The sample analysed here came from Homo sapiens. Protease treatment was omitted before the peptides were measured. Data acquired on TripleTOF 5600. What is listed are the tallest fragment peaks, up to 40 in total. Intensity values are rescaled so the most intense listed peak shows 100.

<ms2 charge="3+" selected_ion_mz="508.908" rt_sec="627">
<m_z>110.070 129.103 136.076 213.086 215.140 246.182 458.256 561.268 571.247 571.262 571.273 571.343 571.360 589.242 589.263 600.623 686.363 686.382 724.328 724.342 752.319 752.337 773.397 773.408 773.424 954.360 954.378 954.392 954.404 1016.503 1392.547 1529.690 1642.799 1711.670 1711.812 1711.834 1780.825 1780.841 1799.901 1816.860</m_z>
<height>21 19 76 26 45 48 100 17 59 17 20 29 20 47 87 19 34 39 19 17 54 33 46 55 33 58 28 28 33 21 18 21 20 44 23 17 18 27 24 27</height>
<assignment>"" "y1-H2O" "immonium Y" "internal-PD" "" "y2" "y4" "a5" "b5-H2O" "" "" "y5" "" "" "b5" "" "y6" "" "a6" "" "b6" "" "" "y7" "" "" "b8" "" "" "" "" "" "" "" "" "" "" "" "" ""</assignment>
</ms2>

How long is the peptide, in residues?
It has 13 residues.

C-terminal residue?
Lysine, symbol K.

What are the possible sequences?
REESSYSDIPDVK 99%

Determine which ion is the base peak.
That's y4 at m/z 458.256, in other words the last 4 residues (PDVK), charge 1+.

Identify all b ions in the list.
b5, b6 and b8.

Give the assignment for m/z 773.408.
The peak at m/z 773.408 belongs to y7, i.e. the last 7 residues (SDIPDVK), charge 1+.

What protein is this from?
Volume-regulated anion channel subunit LRRC8A (LRRC8A, Q8IWT6), residues 357 to 369.